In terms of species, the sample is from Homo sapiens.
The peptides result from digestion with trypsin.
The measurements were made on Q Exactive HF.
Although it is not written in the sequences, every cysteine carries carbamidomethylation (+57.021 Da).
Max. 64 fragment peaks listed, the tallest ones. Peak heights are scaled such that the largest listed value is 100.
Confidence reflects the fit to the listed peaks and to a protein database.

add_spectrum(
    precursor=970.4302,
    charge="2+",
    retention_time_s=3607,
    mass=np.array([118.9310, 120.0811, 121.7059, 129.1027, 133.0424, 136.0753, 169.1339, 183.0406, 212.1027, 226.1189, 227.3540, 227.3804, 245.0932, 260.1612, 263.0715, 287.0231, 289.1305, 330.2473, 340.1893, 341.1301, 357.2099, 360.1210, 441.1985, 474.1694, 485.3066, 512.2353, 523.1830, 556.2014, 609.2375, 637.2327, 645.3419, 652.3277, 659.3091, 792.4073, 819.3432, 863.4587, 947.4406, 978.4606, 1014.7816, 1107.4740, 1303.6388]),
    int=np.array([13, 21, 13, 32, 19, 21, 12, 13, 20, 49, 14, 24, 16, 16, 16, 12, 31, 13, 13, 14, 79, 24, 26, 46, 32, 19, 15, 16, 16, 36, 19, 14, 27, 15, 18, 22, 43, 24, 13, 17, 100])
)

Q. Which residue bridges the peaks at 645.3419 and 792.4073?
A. The distance between the peaks is 147.0654, which fits the residue mass of phenylalanine (F), 147.0684.

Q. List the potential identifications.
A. NPM[Oxidation]DYPVEDAFCKPQL
Confidence: 99%

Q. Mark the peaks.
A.
Imm-F	120.0811
Imm-C(cam)	133.0424
Imm-Y	136.0753
b2	212.1027
internal PQ	226.1189
y2	260.1612
internal M[Oxidation]D	263.0715
y3-NH3	340.1893
b3-H2O	341.1301
y3	357.2099
internal PM[Oxidation]D	360.1210
internal PVED	441.1985
b4	474.1694
y4	485.3066
internal PVEDA	512.2353
internal PM[Oxidation]DY	523.1830
a5	609.2375
b5	637.2327
y5	645.3419
y11^2	652.3277
internal PVEDAF	659.3091
y6	792.4073
y7	863.4587
y8	978.4606
y11	1303.6388

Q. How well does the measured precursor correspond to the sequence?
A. -1.7 ppm, based on a calculated m/z of 970.4319.